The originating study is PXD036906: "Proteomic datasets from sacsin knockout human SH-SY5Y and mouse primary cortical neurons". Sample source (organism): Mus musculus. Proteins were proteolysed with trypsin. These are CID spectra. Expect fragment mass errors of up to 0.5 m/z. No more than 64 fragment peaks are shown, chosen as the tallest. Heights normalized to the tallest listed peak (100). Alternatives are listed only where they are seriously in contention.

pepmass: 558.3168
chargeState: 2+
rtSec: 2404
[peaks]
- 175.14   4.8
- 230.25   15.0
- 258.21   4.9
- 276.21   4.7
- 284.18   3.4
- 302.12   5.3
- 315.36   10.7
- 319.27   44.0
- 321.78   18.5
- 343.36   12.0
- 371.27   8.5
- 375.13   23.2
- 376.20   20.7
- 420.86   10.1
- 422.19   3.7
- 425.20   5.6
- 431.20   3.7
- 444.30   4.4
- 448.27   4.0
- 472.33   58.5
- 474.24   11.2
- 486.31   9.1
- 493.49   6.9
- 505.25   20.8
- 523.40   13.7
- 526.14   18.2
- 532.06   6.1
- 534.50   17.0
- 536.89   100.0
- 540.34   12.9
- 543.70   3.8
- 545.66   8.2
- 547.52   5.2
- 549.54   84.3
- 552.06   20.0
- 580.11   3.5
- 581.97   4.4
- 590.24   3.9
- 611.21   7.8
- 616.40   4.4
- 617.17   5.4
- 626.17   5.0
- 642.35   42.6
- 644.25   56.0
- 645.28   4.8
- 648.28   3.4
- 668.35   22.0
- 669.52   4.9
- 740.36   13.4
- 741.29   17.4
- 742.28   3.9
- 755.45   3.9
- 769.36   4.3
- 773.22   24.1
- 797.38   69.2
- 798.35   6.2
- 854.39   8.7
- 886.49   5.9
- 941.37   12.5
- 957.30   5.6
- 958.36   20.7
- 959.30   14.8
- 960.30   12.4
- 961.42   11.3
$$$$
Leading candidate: (+229.16)-IEPVEGSR
Match confidence: almost certain, 99%
Competing matches: none
Error: +0.5 ppm | Species: Mus musculus | Observed mass: 1114.619 Da
Fragment annotation:
| m/z | ion |
|---|---|
| 175.14 | y1 |
| 302.12 | y3-NH3 |
| 315.36 | a1 |
| 319.27 | y3 |
| 343.36 | b1 |
| 431.20 | y4-NH3 |
| 444.30 | a2 |
| 448.27 | y4 |
| 472.33 | b2 |
| 549.54 | p-H2O²⁺ |
| 626.17 | y6-H2O |
| 644.25 | y6 |
| 645.28 | y6 13C |
| 668.35 | b4 |
| 669.52 | b4 13C |
| 769.36 | a5 |
| 773.22 | y7 |
| 797.38 | b5 |
| 798.35 | b5 13C |
| 854.39 | b6 |
| 941.37 | b7 |